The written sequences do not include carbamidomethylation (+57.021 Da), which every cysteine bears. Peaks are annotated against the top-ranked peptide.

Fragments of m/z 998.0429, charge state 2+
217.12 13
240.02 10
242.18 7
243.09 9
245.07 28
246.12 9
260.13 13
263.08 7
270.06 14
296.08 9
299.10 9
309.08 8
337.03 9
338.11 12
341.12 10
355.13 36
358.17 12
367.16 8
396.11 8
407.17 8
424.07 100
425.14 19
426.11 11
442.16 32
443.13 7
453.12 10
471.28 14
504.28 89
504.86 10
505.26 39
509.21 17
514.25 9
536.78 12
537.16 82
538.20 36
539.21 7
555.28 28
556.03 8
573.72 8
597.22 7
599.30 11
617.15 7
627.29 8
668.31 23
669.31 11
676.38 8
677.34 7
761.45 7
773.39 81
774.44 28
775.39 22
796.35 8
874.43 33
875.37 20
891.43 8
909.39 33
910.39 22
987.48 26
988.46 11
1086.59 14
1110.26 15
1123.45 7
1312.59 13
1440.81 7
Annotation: 260.13 (y(2)), 407.17 (y(3)), 504.28 (y(4)), 676.38 (y(6)), 773.39 (y(7)), 874.43 (y(8)), 987.48 (y(9)), 1086.59 (y(10)), 1440.81 (y(13)), 355.13 (b(4)), 442.16 (b(5)), 555.28 (b(6)), 668.31 (b(7)), 796.35 (b(8)), 909.39 (b(9)), 242.18 (y(2)-H2O), 243.09 (y(2)-NH3), 337.03 (b(4)-H2O), 338.11 (b(4)-NH3), 424.07 (b(5)-H2O), 537.16 (b(6)-H2O), 891.43 (b(9)-H2O), 270.06 (a(3)), 443.13 (b(5) M+1), 538.20 (b(6)-H2O M+1), 669.31 (b(7) M+1), 774.44 (y(7) M+1), 875.37 (y(8) M+1), 910.39 (b(9) M+1), 988.46 (y(9) M+1)
Proposed peptides: {"[-17.0265]-QGEGSLLQLVLTPGDPFIK": "99%"}
Modified residues: cyclisation to pyroglutamate on the N-terminus
Formula: C92H147N21O28
Theoretical neutral mass: 1994.0724 Da
Precursor mass error: -0.6 ppm
Share of listed intensity explained: 67%
Bonds covered: 13 of 18
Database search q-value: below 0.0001
Protein: 9,9'-di-cis-zeta-carotene desaturase (Tery_3954, Q10XP3)
Position in protein: 367-385
Residues whose order the peaks leave open: Q1-G4, G14-D15, I18-K19

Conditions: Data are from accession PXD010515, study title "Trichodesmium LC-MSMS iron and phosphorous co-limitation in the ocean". The sample under study is from Trichodesmium erythraeum IMS101. Conditions of this sample: strain: IMS101. Digestion was done with trypsin. Tandem mass spectra were obtained on Orbitrap Fusion. MS2 resolution: low (0.5 m/z tolerance).